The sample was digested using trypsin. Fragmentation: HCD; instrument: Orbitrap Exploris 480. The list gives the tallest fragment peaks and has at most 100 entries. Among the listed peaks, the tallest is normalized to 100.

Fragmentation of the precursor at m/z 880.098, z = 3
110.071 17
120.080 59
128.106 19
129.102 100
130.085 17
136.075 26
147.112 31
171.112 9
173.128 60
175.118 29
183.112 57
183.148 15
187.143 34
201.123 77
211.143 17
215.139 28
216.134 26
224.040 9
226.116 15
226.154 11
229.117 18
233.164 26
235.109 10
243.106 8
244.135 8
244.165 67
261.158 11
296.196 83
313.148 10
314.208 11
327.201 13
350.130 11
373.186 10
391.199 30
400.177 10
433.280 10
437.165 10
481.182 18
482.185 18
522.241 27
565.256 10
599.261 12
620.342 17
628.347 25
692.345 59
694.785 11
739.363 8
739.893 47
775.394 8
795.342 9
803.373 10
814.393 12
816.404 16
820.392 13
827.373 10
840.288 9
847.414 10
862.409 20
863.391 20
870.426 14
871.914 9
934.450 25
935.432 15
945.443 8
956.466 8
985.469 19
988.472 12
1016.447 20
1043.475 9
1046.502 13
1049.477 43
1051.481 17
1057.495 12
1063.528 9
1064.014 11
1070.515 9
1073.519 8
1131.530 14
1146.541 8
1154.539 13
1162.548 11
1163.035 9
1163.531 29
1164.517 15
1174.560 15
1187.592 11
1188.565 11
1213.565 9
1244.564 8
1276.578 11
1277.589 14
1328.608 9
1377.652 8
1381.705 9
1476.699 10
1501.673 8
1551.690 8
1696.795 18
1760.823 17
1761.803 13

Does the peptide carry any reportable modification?
Yes. Modification list: oxidation on M22.

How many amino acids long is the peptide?
A total of 24 residues.

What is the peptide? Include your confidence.
VTLFSDSKPLGSEDIDNQGLMM(ox)PK 98%

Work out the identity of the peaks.
147.112 [y1], 244.165 [y2], 391.199 [y3], 522.241 [y4], 692.345 [y6], 820.392 [y7], 934.450 [y8], 1049.477 [y9], 1162.548 [y10], 1277.589 [y11], 1760.823 [y16], 988.472 [y18(2+)], 1163.035 [y21(2+)], 201.123 [b2], 314.208 [b3], 1476.699 [b14], 129.102 [y1-H2O], 130.085 [y1-NH3], 226.154 [y2-H2O], 327.201 [y3-CH4SO], 628.347 [y6-CH4SO], 803.373 [y7-NH3], 985.469 [y9-CH4SO], 871.914 [y16-H2O(2+)], 1154.539 [y21-NH3(2+)], 183.112 [b2-H2O], 296.196 [b3-H2O], 173.128 [a2], 437.165 [internal FSDS], 599.261 [internal PLGSED], 120.080 [immonium F]

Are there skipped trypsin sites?
There are none.

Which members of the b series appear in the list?
b2, b3 and b14.